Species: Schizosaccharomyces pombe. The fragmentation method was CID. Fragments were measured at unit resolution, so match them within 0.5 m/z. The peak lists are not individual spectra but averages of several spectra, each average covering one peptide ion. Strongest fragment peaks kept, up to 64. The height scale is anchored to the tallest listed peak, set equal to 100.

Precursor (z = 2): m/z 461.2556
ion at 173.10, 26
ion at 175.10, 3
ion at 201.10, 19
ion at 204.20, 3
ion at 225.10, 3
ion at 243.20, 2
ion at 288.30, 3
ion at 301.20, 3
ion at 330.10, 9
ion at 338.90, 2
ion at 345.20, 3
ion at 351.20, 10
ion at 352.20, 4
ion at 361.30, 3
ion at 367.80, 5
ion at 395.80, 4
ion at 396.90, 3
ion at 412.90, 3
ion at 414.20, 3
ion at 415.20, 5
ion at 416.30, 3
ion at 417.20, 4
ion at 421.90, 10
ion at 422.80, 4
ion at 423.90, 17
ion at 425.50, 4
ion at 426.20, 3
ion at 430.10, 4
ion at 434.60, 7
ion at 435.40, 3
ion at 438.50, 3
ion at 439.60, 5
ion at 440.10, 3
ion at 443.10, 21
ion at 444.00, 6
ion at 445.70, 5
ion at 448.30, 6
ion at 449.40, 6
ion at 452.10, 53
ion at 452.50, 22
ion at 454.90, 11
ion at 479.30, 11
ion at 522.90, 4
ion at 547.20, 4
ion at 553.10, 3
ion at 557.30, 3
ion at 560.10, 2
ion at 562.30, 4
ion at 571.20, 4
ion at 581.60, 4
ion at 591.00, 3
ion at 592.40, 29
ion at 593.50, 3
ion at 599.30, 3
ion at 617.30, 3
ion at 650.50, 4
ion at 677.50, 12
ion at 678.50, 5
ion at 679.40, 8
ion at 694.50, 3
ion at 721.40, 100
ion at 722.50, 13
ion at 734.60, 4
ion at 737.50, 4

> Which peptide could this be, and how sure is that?
SLEIQFGK, probability 98%

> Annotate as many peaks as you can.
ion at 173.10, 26 [a2]
ion at 175.10, 3 [?]
ion at 201.10, 19 [b2]
ion at 204.20, 3 [y2]
ion at 225.10, 3 [?]
ion at 243.20, 2 [?]
ion at 288.30, 3 [?]
ion at 301.20, 3 [?]
ion at 330.10, 9 [b3]
ion at 338.90, 2 [?]
ion at 345.20, 3 [?]
ion at 351.20, 10 [y3]
ion at 352.20, 4 [y3 isotope]
ion at 361.30, 3 [?]
ion at 367.80, 5 [?]
ion at 395.80, 4 [?]
ion at 396.90, 3 [?]
ion at 412.90, 3 [?]
ion at 414.20, 3 [?]
ion at 415.20, 5 [?]
ion at 416.30, 3 [?]
ion at 417.20, 4 [?]
ion at 421.90, 10 [?]
ion at 422.80, 4 [?]
ion at 423.90, 17 [?]
ion at 425.50, 4 [?]
ion at 426.20, 3 [?]
ion at 430.10, 4 [?]
ion at 434.60, 7 [?]
ion at 435.40, 3 [?]
ion at 438.50, 3 [?]
ion at 439.60, 5 [?]
ion at 440.10, 3 [?]
ion at 443.10, 21 [b4]
ion at 444.00, 6 [b4 isotope]
ion at 445.70, 5 [?]
ion at 448.30, 6 [?]
ion at 449.40, 6 [?]
ion at 452.10, 53 [parent-H2O++]
ion at 452.50, 22 [?]
ion at 454.90, 11 [?]
ion at 479.30, 11 [y4]
ion at 522.90, 4 [?]
ion at 547.20, 4 [?]
ion at 553.10, 3 [?]
ion at 557.30, 3 [?]
ion at 560.10, 2 [?]
ion at 562.30, 4 [?]
ion at 571.20, 4 [?]
ion at 581.60, 4 [?]
ion at 591.00, 3 [?]
ion at 592.40, 29 [y5]
ion at 593.50, 3 [y5 isotope]
ion at 599.30, 3 [?]
ion at 617.30, 3 [?]
ion at 650.50, 4 [?]
ion at 677.50, 12 [?]
ion at 678.50, 5 [?]
ion at 679.40, 8 [?]
ion at 694.50, 3 [?]
ion at 721.40, 100 [y6]
ion at 722.50, 13 [y6 isotope]
ion at 734.60, 4 [?]
ion at 737.50, 4 [?]

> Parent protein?
Exosome complex component rrp45 (rrp45, O74918), residues 35 to 42.

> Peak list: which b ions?
b2, b3 and b4.